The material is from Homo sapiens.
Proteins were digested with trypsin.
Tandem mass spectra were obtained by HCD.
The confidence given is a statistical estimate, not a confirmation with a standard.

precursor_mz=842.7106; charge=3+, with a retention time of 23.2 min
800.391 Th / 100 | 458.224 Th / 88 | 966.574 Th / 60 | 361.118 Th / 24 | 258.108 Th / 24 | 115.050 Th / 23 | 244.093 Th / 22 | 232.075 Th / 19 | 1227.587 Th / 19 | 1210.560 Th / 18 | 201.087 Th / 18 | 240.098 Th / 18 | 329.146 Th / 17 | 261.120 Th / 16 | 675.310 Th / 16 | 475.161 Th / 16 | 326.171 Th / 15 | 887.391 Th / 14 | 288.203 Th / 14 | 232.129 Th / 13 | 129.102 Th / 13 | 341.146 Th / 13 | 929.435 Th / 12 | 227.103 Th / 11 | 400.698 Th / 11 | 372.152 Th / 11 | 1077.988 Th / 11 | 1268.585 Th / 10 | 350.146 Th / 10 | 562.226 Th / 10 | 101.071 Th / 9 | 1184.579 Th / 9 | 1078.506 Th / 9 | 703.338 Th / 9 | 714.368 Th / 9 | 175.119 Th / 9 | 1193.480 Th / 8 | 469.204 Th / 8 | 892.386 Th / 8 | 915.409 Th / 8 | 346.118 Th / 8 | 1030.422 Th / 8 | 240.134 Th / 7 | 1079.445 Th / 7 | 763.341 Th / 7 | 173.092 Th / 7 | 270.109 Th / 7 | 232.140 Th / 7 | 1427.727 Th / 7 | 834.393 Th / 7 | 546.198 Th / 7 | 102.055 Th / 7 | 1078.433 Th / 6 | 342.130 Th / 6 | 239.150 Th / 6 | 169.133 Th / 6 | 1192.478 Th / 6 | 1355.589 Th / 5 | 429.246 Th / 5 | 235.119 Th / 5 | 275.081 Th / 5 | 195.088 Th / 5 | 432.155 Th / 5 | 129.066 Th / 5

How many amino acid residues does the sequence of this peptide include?
A total of 23 residues.

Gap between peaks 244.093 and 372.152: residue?
Gap: 128.059 | Match: glutamine (Q) | Residue mass: 128.059

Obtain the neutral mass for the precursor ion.
Result 2525.110 Da; calc: (m/z − 1.00728) × 3.

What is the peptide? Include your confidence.
[Carbamyl]-AEQPVEPHDPDPNQEPGSTPEGR [confident, 99%]

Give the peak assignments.
imm Q 101.071
imm E 102.055
b1 115.050
y1 175.119
y2 232.140
b2 244.093
int(PVE) 326.171
int(PHD) 350.146
b3 372.152
y8^2 400.698
b4 469.204
int(PHDPD) 562.226
int(PVEPHD) 675.310
y7 703.338
y8 800.391
y17^2 915.409
y9 929.435
y20^2 1077.988
y12 1268.585
b12 1355.589